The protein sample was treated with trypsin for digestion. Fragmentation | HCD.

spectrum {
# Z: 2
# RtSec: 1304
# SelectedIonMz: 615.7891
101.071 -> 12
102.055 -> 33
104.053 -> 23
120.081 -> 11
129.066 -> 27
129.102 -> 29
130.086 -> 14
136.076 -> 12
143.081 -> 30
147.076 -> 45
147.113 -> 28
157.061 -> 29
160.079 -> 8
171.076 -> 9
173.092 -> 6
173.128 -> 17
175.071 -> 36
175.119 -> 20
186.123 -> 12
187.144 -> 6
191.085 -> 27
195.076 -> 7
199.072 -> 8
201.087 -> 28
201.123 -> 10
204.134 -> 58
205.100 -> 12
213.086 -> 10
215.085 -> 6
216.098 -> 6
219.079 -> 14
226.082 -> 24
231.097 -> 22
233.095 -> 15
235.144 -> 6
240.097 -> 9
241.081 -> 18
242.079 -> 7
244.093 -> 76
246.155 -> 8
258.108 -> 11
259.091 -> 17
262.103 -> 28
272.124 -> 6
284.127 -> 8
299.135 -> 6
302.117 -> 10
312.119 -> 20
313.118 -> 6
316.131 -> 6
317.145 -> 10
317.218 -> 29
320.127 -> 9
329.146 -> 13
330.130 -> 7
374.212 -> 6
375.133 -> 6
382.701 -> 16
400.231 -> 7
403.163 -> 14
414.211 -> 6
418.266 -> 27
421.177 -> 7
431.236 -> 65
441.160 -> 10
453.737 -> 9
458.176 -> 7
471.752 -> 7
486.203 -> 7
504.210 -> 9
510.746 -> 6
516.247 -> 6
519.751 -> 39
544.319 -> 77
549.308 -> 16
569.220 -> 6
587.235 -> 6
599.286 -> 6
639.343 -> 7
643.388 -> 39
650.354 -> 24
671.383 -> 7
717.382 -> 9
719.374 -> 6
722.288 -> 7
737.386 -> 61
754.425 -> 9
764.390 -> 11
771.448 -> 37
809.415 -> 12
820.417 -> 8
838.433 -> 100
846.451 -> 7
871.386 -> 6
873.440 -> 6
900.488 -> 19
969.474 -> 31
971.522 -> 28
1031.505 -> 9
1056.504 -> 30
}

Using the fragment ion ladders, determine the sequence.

The precursor m/z of 615.7891 at charge 2+ translates to a neutral mass of 1229.564 Da.

y series, read from the C-terminus, starting from water plus a proton (19.018):
y1 147.113: +128.095 = K
y2 204.134: +57.021 = G
y3 317.218: +113.084 = L/I
y4 418.266: +101.048 = T
y5 549.308: +131.042 = M
y6 650.354: +101.046 = T
y7 737.386: +87.032 = S
y8 838.433: +101.047 = T
y9 969.474: +131.041 = M
y10 1056.504: +87.030 = S
Subtract the last y ion from the whole peptide (MH+): 174.07 = maybe S + S

b series, N-terminal end first, starting from the mass of a proton (1.007):
b2 175.071: +174.064 = maybe S + S
b3 262.103: +87.032 = S

These steps get as far as <174.064>SMTSTMTLGK, leaving the gaps open. Any L could be I.

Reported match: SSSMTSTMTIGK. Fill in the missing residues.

Gap 174.064 -> SS (174.064)
Total: 1229.563 Da calculated, 1229.564 Da from the precursor.

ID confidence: 0.99
Ions assigned: 838.433: y8 | 244.093: b3-18 | 737.386: y7 | 204.134: y2 | 147.076: a2 | 519.751: y10-18(2+) | 175.071: b2 | 969.474: y9 | 1056.504: y10 | 317.218: y3 | 129.102: y1-18 | 157.061: b2-18 | 262.103: b3 | 147.113: y1 | 418.266: y4 | 650.354: y6 | 104.053: imm. M | 549.308: y5 | 130.086: y1-17 | 186.123: y2-18 | 302.117: internal SMT-18 | 320.127: internal SMT | 820.417: y8-18 | 421.177: internal MTST | 375.133: b4-18 | 719.374: y7-18
Looks chimeric with: EEAEQVLGQAR (2+), giving 175.119: y1 | 246.155: y2 | 259.091: b2 | 330.130: b3 | 374.212: y3 | 431.236: y4 | 544.319: y5 | 643.388: y6 | 771.448: y7 | 900.488: y8 | 971.522: y9